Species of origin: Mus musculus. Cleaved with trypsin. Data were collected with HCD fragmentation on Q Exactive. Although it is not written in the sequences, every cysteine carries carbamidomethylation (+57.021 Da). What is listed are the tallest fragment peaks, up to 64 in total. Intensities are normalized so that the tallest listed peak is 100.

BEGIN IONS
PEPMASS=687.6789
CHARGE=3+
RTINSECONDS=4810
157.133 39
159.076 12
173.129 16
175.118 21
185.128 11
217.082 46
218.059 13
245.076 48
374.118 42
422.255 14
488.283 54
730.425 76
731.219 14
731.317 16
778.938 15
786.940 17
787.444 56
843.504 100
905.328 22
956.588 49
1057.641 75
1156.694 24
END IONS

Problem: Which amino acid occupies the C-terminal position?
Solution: That is arginine (R).

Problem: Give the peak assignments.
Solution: 175.118 y1; 488.283 y4; 730.425 y5; 843.504 y6; 422.255 y6²⁺; 956.588 y7; 1057.641 y8; 1156.694 y9; 778.938 y13²⁺; 159.076 b2; 905.328 b9; 157.133 internal AI-CO; 185.128 internal AI; 217.082 internal ED-CO; 218.059 internal GC; 245.076 internal ED

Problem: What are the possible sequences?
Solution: ASGCEGEDVVTLLK(+114.04)EAIR
Assignment confidence: 99%

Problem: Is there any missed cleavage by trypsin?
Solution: Zero missed sites.

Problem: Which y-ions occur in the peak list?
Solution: y1, y4, y5, y6, y7, y8, y9 and y13.